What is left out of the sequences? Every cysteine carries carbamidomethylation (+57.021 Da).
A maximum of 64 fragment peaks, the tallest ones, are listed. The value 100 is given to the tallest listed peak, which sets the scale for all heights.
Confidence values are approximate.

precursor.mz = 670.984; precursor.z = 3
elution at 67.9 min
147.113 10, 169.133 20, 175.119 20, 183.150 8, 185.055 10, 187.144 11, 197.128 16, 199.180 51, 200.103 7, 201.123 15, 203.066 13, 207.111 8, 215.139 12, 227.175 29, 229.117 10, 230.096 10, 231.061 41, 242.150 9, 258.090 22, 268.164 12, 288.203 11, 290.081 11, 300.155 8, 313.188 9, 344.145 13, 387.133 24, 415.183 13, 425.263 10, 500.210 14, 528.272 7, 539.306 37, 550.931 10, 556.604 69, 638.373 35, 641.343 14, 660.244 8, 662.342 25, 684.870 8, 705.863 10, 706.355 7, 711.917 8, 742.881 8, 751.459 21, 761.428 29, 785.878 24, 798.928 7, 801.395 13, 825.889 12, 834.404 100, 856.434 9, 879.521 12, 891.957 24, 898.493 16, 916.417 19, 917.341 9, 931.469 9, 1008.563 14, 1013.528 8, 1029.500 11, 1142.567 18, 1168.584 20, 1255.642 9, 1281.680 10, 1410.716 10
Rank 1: DDLPCELCEQLVNHLR
Match probability: 99%
Modified residues: only the fixed ones
Formula: C83H135N25O29S2
Calculated mass: 2009.9299 Da
Bond coverage: 14 of 15
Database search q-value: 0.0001
Species: Psylliodes chrysocephalus
Order not shown by the fragments: none
Ion assignments: 175.119 [y1]; 203.066 [a2]; 231.061 [b2]; 288.203 [y2]; 344.145 [b3]; 387.133 [int PCE]; 425.263 [y3]; 539.306 [y4]; 556.604 [y13 3+]; 638.373 [y5]; 641.343 [y10 2+]; 660.244 [int PCELC]; 705.863 [y11 2+]; 751.459 [y6]; 785.878 [y12 2+]; 825.889 [y13-NH3 2+]; 834.404 [y13 2+]; 879.521 [y7]; 1008.563 [y8]; 1168.584 [y9]; 1281.680 [y10]; 1410.716 [y11]

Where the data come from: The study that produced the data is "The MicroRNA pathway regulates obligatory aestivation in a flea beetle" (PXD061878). Sample source (organism): Psylliodes chrysocephalus. Sample details: material: whole body, adult females (pool of 4). Proteins were proteolysed with trypsin. Run on Q Exactive, fragmented with HCD.